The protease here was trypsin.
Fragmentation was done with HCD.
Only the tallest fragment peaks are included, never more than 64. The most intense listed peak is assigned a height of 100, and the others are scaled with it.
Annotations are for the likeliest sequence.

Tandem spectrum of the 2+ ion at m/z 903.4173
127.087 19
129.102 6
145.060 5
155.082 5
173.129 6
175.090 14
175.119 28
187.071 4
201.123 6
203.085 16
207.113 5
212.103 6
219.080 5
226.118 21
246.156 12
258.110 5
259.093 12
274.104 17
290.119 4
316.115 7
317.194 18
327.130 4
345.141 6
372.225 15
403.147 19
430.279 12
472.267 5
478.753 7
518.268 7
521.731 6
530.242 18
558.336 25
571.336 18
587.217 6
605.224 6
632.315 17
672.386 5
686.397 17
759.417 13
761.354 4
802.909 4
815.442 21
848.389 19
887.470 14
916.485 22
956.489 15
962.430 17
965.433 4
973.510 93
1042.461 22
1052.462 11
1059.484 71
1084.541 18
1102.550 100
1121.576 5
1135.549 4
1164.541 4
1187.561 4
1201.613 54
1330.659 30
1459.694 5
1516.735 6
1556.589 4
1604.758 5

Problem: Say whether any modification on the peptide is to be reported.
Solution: None.

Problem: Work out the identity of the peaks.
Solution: 175.119 [y1], 246.156 [y2], 317.194 [y3], 430.279 [y4], 558.336 [y6], 686.397 [y7], 815.442 [y8], 916.485 [y9], 973.510 [y10], 1102.550 [y11], 1201.613 [y12], 1330.659 [y13], 1459.694 [y14], 1516.735 [y15], 203.085 [b2], 290.119 [b3], 605.224 [b6], 956.489 [y10-NH3], 1084.541 [y11-H2O], 587.217 [b6-H2O], 175.090 [a2], 145.060 [internal SG], 187.071 [internal GE], 219.080 [internal MS], 258.110 [internal EQ], 259.093 [internal EE], 274.104 [internal SGE], 316.115 [internal GEE], 403.147 [internal SGEE]

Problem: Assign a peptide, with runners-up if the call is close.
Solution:
1. AMSGEEVEGTEQGALAAR (90%)